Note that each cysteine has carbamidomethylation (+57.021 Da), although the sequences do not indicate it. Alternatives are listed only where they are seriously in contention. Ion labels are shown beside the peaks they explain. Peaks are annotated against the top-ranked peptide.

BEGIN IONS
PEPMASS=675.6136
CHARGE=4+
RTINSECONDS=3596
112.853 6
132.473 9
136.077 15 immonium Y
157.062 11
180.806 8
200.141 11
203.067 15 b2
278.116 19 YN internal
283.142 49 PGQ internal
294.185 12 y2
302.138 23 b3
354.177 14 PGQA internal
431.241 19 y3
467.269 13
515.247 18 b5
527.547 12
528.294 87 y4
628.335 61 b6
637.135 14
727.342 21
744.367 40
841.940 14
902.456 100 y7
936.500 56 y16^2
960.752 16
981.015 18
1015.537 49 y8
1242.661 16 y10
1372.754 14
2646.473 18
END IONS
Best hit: SDVVNILSPGQALYNIISTWPHFK (prob. 0.90)
Elemental formula: C126H191N31O35
Error: +5.0 ppm
Matched intensity: 71%
Cleavages seen: 11 of 23
Source protein: Peptidoglycan recognition protein 3 (PGLYRP3, Q96LB9)
Residues: 317-340
Species: Homo sapiens
Measured neutral mass: 2698.425 Da
Residues the ladder does not order: S1-D2, V4-N5, L7-S8, P9-Y14, N15-I16, S18-W20, F23-K24

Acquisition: The sample comes from Homo sapiens. The method of fragmentation was HCD.